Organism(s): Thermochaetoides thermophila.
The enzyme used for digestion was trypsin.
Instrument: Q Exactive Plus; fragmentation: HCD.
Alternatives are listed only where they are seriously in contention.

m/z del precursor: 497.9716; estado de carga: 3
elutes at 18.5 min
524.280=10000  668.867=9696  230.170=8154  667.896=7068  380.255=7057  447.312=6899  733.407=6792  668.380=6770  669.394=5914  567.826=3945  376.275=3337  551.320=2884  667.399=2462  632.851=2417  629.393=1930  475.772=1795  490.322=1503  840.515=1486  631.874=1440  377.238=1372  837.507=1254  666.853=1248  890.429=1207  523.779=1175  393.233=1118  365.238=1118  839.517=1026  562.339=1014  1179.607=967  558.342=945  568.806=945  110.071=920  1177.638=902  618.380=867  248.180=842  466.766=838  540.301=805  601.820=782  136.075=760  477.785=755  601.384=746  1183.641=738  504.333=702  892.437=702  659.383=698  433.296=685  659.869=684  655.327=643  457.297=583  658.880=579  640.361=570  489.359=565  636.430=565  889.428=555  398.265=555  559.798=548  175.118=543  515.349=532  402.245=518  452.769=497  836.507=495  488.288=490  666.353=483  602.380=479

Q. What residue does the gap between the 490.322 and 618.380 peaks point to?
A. With a residue mass of 128.059, glutamine (Q) matches the gap of 128.058.

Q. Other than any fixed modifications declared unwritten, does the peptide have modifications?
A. Yes, record a TMT 6/10/11-plex tag on the N-terminus and a TMT 6/10/11-plex tag on K8.

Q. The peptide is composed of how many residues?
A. 8 amino acid residues.

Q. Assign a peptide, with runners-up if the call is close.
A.
#1 [TMT6plex]-FIQDINRK[TMT6plex], 98%

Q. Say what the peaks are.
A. whole tag (230.170), y1+ (376.275), b1+ (377.238), y4++ (380.255), b2+ (490.322), y2-NH3+ (515.349), y7++ (558.342), b3+ (618.380), y3-NH3+ (629.393), b4+ (733.407)

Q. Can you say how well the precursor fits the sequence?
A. By calculation the m/z is 497.9731, which means an error of -3.0 ppm.

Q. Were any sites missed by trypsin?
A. The missed-cleavage count is 1, with no cut after R7.

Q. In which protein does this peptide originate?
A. Putative acetoacetyl-CoA protein (CTHT_0029310, G0S843, Chaetomium thermophilum), residues 31 to 38.